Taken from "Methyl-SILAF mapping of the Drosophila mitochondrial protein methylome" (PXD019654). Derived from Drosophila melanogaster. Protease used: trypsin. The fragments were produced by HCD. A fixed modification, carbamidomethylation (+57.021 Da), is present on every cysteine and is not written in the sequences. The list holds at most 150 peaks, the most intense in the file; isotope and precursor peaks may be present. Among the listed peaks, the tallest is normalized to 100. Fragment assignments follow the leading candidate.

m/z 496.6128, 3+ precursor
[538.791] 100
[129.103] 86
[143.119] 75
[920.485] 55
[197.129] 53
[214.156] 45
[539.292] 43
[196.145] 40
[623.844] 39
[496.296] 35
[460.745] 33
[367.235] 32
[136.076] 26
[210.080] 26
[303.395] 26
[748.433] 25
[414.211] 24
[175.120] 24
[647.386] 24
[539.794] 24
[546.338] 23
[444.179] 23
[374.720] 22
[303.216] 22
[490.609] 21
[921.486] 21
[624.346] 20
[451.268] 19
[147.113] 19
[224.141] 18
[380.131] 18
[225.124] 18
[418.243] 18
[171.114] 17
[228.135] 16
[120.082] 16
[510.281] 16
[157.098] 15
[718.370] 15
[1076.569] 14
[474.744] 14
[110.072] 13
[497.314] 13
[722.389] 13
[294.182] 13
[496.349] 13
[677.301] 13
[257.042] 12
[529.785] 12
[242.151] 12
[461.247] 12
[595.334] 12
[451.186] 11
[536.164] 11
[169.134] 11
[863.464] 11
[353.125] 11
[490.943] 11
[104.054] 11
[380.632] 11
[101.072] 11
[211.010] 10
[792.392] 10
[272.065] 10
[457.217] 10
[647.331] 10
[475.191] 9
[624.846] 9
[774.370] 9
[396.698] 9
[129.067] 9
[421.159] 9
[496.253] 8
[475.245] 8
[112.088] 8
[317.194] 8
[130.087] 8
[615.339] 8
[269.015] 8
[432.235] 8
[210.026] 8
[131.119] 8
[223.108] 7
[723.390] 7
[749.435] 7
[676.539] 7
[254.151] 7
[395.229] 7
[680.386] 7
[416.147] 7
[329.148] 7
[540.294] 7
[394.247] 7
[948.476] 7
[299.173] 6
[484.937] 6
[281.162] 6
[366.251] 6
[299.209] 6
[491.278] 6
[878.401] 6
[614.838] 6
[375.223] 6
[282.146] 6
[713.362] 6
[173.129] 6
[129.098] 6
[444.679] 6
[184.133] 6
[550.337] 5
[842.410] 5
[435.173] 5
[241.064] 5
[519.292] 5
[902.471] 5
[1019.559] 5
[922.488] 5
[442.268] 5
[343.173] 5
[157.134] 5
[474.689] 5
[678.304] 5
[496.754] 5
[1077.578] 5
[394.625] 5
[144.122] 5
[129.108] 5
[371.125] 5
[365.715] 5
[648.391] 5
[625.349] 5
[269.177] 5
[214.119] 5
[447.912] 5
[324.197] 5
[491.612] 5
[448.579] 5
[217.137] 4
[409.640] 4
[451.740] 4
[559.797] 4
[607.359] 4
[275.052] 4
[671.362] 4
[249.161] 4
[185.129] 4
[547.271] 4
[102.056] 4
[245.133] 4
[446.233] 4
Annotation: 147.11 is y1 +K; 303.22 is y2 +R; 418.24 is y3 +D; 546.34 is y4 +K; 647.39 is y5 +T; 324.20 is y5^2+; 748.43 is y6 +T; 374.72 is y6^2+; 863.46 is y7 +D; 432.24 is y7^2+; 920.49 is y8 +G; 460.75 is y8^2+; 1019.56 is y9 +V; 510.28 is y9^2+; 1076.57 is y10 +G; 538.79 is y10^2+; 595.33 is y11^2+ +I; 623.84 is y12^2+ +G; 680.39 is y13^2+ +L; 242.15 is b2 +QL; 299.17 is b3 +G; 671.36 is b13^2+; 129.10 is y1-18; 130.09 is y1-17; 365.72 is y6-18^2+; 902.47 is y8-18; 451.74 is y8-18^2+; 529.79 is y10-18^2+; 614.84 is y12-18^2+; 224.14 is b2-18; 225.12 is b2-17; 281.16 is b3-18; 282.15 is b3-17; 394.25 is b4-18; 395.23 is b4-17; 451.27 is b5-18; 550.34 is b6-18; 607.36 is b7-18; 722.39 is b8-18; 101.07 is a1; 214.16 is a2; 490.61 is prec-18^3+; 143.12 is LG-28 internal; 157.10 is GV internal; 171.11 is LG internal; 214.12 is GVG internal; 228.14 is GIG internal; 329.15 is GVGD internal; 112.09 is imm R-17; 144.12 is LG-28 internal M+1; 375.22 is y6^2+ M+1; 461.25 is y8^2+ M+1; 490.94 is prec-18^3+ M+1; 491.28 is prec-18^3+ M+2; 491.61 is prec-18^3+ M+3; 539.29 is y10^2+ M+1; 539.79 is y10^2+ M+2; 540.29 is y10^2+ M+3; 615.34 is y12-18^2+ M+1; 624.35 is y12^2+ M+1; 624.85 is y12^2+ M+2; 625.35 is y12^2+ M+3; 648.39 is y5 M+1; 723.39 is b8-18 M+1; 749.44 is y6 M+1; 921.49 is y8 M+1; 922.49 is y8 M+2; 1077.58 is y10 M+1
Ranked matches:
#1 QLGIGVGDTTKDRK (99%)
PTMs: none; Mass error: +4.2 ppm